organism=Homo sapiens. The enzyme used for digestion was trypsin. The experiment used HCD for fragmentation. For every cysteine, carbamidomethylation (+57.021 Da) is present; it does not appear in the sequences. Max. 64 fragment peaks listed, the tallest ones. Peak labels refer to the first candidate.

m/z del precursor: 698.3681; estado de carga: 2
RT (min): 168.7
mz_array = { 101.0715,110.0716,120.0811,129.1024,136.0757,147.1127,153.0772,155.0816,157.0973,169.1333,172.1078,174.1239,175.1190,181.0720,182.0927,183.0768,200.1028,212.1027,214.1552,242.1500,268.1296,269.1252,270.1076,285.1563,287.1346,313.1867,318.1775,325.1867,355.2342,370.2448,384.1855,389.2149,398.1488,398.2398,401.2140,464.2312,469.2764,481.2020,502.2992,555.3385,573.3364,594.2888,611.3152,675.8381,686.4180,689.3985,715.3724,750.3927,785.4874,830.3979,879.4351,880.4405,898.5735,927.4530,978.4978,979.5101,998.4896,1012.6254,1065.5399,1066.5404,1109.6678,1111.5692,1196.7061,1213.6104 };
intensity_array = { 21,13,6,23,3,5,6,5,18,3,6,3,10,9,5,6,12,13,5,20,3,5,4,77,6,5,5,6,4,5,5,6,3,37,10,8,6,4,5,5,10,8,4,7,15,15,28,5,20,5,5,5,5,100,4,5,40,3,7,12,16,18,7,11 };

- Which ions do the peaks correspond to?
    175.1190 y1
  401.2140 y3
  715.3724 y7
  830.3979 y8
  927.4530 y9
  464.2312 y9(2+)
  998.4896 y10
  1111.5692 y11
  157.0973 b1
  285.1563 b2
  398.2398 b3
  469.2764 b4
  287.1346 y2-17
  384.1855 y3-17
  611.3152 y6-17
  268.1296 b2-17
  978.4978 b10-17
  129.1024 a1
  370.2448 a3
  214.1552 internal-QI-28
  242.1500 internal-QI
  313.1867 internal-QIA
  325.1867 internal-GGLP
  101.0715 imm(Q)

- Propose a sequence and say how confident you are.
  (+43.01)-IQIAPDSGGLPER
Probability: 99%

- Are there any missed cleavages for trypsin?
  There are none.